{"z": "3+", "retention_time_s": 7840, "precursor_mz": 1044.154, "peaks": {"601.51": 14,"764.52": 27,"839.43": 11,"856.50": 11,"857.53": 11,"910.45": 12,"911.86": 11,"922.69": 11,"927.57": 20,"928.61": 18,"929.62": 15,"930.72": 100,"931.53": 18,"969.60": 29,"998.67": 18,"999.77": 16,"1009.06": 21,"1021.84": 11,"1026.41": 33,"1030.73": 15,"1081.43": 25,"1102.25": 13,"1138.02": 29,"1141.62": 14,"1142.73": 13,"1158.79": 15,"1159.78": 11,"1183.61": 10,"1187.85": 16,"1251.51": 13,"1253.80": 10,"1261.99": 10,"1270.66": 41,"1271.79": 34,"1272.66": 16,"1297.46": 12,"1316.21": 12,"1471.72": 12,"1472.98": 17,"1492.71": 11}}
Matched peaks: 601.51 [y5+] | 764.52 [y6+] | 927.57 [y7+] | 998.67 [y8+] | 930.72 [y16++] | 1081.43 [y19++] | 1138.02 [y20++] | 1251.51 [y22++] | 856.50 [b8+] | 969.60 [b9+] | 1141.62 [b11+] | 1270.66 [b12+] | 1102.25 [b21++] | 1183.61 [b22++] | 839.43 [b8-NH3+] | 1271.79 [b12+ isotope]
Ranked matches:
- NTEGVQQVIDGEPQMGGEDFAYYLQNVK at M+1	0.55
- NTEGVQQVIDGEPQ(deam)MGGEDFAYYLQNVK	0.15
- NTEGVQQVIDGEPQMGGEDFAYYLQN(deam)VK	0.10
Observed mass: 3129.440 Da (M+1 peak)

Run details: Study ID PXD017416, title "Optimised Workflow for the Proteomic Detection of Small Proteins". organism=Bacillus subtilis subsp. subtilis str. 168. Protease: trypsin. Fragmentation: CID. MS2 resolution: low (0.5 m/z tolerance).